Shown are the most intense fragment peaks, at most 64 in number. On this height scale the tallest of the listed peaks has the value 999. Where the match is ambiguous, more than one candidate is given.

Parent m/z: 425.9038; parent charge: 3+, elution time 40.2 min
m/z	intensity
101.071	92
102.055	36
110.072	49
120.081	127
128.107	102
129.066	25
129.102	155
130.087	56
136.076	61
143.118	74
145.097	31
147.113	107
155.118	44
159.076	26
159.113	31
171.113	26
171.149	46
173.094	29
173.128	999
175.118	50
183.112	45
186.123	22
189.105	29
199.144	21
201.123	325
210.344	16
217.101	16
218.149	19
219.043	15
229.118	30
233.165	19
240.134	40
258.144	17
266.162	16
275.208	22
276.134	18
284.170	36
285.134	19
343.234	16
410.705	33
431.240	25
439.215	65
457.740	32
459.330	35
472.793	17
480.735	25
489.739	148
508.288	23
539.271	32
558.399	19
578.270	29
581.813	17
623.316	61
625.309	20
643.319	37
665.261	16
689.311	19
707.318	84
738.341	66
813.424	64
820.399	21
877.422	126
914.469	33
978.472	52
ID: LCDSGELVAIKK
Chance of being right: 0.90
Modified residues: none
Elemental formula: C55H98N14O18S
Monoisotopic mass: 1274.6904 Da
Share of listed intensity explained: 13%
Observed mass: 1274.690 Da
Assignments: Imm-E 102.055 | y1-H2O 129.102 | y1-NH3 130.087 | y1 147.113 | a2 189.105 | b2 217.101 | y2 275.208 | y4 459.330 | y9^2 472.793 | y5 558.399 | y11^2 581.813
Looks chimeric with: TVVTGIEM[+15.9949]FHK [z=3] - b2 201.123 | y2 284.170 | y3 431.240 | y5 707.318 | y6 820.399 | y7 877.422 | y8 978.472

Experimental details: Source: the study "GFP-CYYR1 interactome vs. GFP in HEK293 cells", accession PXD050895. Species: Homo sapiens. Sample details: strain: HEK293; material: cell lysate; extract: GFP-Trap affinity pull-down. The digest was prepared with trypsin. Note that the data were acquired on Q Exactive HF-X with HCD fragmentation.